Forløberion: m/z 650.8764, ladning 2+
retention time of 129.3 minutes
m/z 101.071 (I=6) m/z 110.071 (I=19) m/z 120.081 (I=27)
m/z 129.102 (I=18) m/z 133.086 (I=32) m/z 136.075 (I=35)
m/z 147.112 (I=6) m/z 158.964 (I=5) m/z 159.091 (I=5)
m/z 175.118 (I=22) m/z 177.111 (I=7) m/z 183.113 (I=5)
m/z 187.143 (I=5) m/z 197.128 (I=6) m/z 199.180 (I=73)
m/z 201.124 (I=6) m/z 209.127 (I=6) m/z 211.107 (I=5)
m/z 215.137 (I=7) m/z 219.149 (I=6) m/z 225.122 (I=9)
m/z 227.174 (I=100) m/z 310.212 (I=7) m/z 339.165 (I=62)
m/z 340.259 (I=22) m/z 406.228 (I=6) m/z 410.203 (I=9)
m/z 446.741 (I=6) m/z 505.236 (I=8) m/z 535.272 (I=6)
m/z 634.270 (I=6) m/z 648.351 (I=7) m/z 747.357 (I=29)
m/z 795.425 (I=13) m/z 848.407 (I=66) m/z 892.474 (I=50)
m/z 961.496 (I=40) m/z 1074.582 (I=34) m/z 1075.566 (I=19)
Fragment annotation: 175.118 (y1 +R); 505.236 (y4 +NSE); 634.270 (y5 +E); 747.357 (y6 +L); 848.407 (y7 +T); 961.496 (y8 +L); 1074.582 (y9 +L); 227.174 (b2 +LL); 340.259 (b3 +L); 199.180 (a2); 187.143 (internal-LT-CO); 197.128 (internal-LT-H2O); 215.137 (internal-LT)
Peptide: LLLLTLENSER
Confidence in the match: 0.99
Alternative assignments: none close
Modifications: none
Error: -1.2 ppm
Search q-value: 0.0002
Protein: Phospholipase D1 (SPO14, P36126)
Taxon: Saccharomyces cerevisiae
Measured neutral mass: 1299.738 Da

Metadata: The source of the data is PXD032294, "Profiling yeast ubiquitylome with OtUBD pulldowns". Source organism: Saccharomyces cerevisiae. Sample conditions: material: whole cell lysate, affinity pulldown eluate; medium: YPD; time: mid-exponential phase. For digestion, trypsin was used. Measured on Q Exactive.